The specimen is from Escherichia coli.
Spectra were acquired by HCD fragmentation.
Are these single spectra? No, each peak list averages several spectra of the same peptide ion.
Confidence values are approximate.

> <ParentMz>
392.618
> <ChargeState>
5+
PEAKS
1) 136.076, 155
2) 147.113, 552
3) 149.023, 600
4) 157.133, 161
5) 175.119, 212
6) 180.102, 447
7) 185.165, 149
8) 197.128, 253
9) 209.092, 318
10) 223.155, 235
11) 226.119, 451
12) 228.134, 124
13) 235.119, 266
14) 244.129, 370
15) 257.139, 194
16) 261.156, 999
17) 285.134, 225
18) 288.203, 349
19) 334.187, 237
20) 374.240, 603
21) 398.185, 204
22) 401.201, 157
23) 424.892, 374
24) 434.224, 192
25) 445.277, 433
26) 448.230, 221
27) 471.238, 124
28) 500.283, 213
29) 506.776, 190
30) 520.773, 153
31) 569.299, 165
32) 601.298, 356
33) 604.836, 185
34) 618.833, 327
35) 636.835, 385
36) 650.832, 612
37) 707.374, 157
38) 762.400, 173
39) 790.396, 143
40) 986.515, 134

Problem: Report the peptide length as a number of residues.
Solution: The peptide is 17 residues long.

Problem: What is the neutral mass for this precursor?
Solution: 1958.054 Da, where the mass equals 5 times (m/z − 1.00728).

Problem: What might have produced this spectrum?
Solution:
* LM(ox)HIHENRPGVLTALNK (near certain)

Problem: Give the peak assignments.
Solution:
* 261.16 = y2
* 650.83 = b11^2+
* 374.24 = y3
* 147.11 = y1
* 445.28 = y4
* 244.13 = y2-17
* 601.30 = b10^2+
* 197.13 = b2-64
* 334.19 = b3-64
* 398.19 = b3
* 434.22 = b11^3+
* 707.37 = b12^2+
* 401.20 = b10^3+

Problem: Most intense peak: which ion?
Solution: The ion at m/z 261.156 is y2, corresponding to the last 2 residues (NK), charge 1+.